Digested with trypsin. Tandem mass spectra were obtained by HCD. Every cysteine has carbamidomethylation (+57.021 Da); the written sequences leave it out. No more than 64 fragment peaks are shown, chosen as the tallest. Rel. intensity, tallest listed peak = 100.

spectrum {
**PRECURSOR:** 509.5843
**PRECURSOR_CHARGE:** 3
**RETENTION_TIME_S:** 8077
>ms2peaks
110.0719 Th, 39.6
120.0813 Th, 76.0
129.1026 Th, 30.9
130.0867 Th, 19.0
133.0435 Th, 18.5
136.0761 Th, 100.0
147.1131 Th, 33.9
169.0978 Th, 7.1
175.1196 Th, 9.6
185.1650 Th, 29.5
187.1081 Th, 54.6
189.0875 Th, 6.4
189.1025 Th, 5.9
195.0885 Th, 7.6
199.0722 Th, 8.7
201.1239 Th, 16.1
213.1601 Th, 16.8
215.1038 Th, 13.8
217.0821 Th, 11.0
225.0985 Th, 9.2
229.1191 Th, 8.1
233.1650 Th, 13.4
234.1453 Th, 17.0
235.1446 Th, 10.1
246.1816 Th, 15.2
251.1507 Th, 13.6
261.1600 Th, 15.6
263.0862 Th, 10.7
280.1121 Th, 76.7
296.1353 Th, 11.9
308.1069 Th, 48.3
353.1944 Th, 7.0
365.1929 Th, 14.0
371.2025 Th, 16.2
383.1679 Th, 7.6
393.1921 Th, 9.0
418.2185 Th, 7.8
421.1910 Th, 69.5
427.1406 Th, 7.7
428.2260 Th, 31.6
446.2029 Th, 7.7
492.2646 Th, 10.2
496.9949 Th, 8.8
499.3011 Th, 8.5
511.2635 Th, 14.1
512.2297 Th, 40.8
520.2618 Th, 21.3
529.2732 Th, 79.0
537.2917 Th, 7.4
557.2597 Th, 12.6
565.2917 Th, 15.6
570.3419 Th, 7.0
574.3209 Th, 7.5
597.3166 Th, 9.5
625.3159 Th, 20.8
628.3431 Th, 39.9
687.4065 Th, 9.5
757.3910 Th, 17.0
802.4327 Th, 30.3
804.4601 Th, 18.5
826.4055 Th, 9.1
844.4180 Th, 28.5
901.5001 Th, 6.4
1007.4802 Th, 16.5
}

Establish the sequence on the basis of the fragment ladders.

Neutral precursor mass: 1525.731 Da, from m/z 509.5843 at charge 3+.

y-ion ladder, read starting at the C-terminus, from H2O plus a proton (19.018):
y1 147.1131: +128.0953 = K
y2 234.1453: +87.0322 = S
y3 371.2025: +137.0572 = H
y4 428.2260: +57.0235 = G
y5 529.2732: +101.0472 = T
y6 628.3431: +99.0699 = V
y7 757.3910: +129.0479 = E
y8 844.4180: +87.0270 = S
y9 1007.4802: +163.0622 = Y
End of the y ladder to MH+: 519.26 = an unresolved gap

b series, N-terminal end first, starting from the mass of a proton (1.007):
b2 308.1069: +307.0996 = a mass that would fit C(+57.02) + F
b3 421.1910: +113.0841 = L/I
b4 520.2618: +99.0708 = V

The steps fix <gap 307.0996>LVYSEVTGHSK, where a mass stands for residues that they leave open. Each L may be isoleucine.

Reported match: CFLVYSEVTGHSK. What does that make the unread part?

C(cam)F accounts for the 307.0996 gap (calc. 307.099).
Peptide mass: 1525.724 Da (calculated).

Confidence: 99%
Peaks accounted for:
136.0761 → Imm-Y
529.2732 → y5
280.1121 → a2
120.0813 → Imm-F
421.1910 → b3
308.1069 → b2
628.3431 → y6
110.0719 → Imm-H
147.1131 → y1
428.2260 → y4
129.1026 → y1-H2O
185.1650 → internal-LV-CO
844.4180 → y8
520.2618 → b4
130.0867 → y1-NH3
133.0435 → a1
757.3910 → y7
234.1453 → y2
213.1601 → internal-LV
1007.4802 → y9
371.2025 → y3
201.1239 → internal-VT
261.1600 → internal-FL
511.2635 → y5-H2O
233.1650 → internal-FL-CO
296.1353 → internal-TGH
217.0821 → internal-SE
492.2646 → a4
225.0985 → internal-HS
826.4055 → y8-H2O
393.1921 → a3
199.0722 → internal-SE-H2O
229.1191 → internal-EV
195.0885 → internal-GH
383.1679 → internal-TGHS
353.1944 → y3-H2O
189.0875 → internal-SE-CO